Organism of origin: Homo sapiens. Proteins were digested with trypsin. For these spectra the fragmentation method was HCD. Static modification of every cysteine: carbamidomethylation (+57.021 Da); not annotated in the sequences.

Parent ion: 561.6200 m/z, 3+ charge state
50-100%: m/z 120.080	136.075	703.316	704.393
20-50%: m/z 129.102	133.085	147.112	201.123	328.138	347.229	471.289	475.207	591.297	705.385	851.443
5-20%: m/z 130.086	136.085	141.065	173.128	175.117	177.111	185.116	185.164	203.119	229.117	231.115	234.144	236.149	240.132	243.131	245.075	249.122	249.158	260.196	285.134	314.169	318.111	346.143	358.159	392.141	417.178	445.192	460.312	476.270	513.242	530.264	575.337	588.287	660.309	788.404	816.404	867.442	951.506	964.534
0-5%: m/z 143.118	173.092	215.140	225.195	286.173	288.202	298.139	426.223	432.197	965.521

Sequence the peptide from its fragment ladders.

A precursor at m/z 561.6200 with charge 3+ means a neutral mass of 1681.838 Da.

Beginning at water plus a proton (19.018), read the y ions from the C-terminus:
y1 147.112: +128.094 = K
y2 234.144: +87.032 = S
y3 347.229: +113.085 = L/I
y4 476.270: +129.041 = E
y5 591.297: +115.027 = D
y7 867.442: +276.145 = a gap, perhaps L/I + Y
Last y ion to whole peptide (MH+): 815.40 = a gap (residues unknown)

Take a proton (1.007) as the start and read the b series from the N-terminus:
b 328.138: +327.131 = a gap (residues unknown)
b 475.207: +147.069 = F
b 588.287: +113.080 = L/I
b 703.316: +115.029 = D
b 816.404: +113.088 = L/I

What the steps support is [327.131]FLDL[276.145]DELSK; they leave the rest open. I and L are not distinguished.

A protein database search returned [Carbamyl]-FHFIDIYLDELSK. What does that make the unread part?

[Carbamyl]-FH accounts for the 327.131 gap (calc. 327.133).
YL accounts for the 276.145 gap (calc. 276.147).
The peptide's calculated mass is 1681.835 Da.

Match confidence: probable, 90%
Peak identities:
* 120.080 = imm F
* 129.102 = y1-H2O
* 130.086 = y1-NH3
* 136.075 = imm Y
* 147.112 = y1
* 173.128 = LS-CO internal
* 201.123 = LS internal
* 215.140 = EL-CO internal
* 229.117 = ID internal
* 234.144 = y2
* 243.131 = EL internal
* 245.075 = DE internal
* 285.134 = HF internal
* 328.138 = b2
* 347.229 = y3
* 358.159 = LDE internal
* 445.192 = DELS internal
* 475.207 = b3
* 476.270 = y4
* 513.242 = HFID internal
* 588.287 = b4
* 591.297 = y5
* 703.316 = b5
* 788.404 = a6
* 816.404 = b6
* 867.442 = y7